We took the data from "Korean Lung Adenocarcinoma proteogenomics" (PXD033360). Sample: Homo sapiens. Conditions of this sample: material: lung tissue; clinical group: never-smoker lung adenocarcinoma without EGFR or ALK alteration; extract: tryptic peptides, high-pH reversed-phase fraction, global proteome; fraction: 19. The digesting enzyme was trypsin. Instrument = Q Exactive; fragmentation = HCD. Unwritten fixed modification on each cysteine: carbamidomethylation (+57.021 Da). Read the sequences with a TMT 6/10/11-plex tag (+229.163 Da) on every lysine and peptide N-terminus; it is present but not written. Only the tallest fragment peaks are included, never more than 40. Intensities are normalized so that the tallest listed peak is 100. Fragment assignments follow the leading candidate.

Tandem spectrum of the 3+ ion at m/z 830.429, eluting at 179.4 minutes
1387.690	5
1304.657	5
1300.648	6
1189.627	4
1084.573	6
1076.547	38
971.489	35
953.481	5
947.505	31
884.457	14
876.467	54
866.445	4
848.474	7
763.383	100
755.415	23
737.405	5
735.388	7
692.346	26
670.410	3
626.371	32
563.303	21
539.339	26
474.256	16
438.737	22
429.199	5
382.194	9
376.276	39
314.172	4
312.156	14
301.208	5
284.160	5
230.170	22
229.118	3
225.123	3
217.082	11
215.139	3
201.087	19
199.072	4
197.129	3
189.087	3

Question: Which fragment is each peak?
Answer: 376.276 y1 +K, 539.339 y2 +Y, 626.371 y3 +S, 755.415 y4 +E, 884.457 y5 +E, 971.489 y6 +S, 1084.573 y7 +L, 1300.648 y9 +DT, 301.208 b1 +A, 563.303 b3 +FD, 692.346 b4 +E, 763.383 b5 +A, 876.467 b6 +I, 947.505 b7 +A, 1076.547 b8 +E, 1189.627 b9 +L, 1304.657 b10 +D, 737.405 y4-H2O, 866.445 y5-H2O, 953.481 y6-H2O, 1387.690 b11-H2O, 735.388 a5, 848.474 a6, 189.087 DT-CO internal, 197.129 TL-H2O internal, 199.072 DT-H2O internal, 201.087 EA internal, 215.139 TL internal, 217.082 DT internal, 229.118 LD internal, 314.172 EAI internal, 429.199 DEAI internal, 230.170 whole tag

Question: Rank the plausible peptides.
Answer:
* AFDEAIAELDTLSEESYK | 99%

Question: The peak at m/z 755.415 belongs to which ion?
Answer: The m/z 755.415 peak is y4, meaning the last 4 residues (ESYK), charge 1+.

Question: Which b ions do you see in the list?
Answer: b1, b3, b4, b5, b6, b7, b8, b9 and b10.

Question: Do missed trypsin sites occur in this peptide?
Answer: None present.

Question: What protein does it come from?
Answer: 14-3-3 protein zeta/delta (YWHAZ, P63104), residues 195 to 212.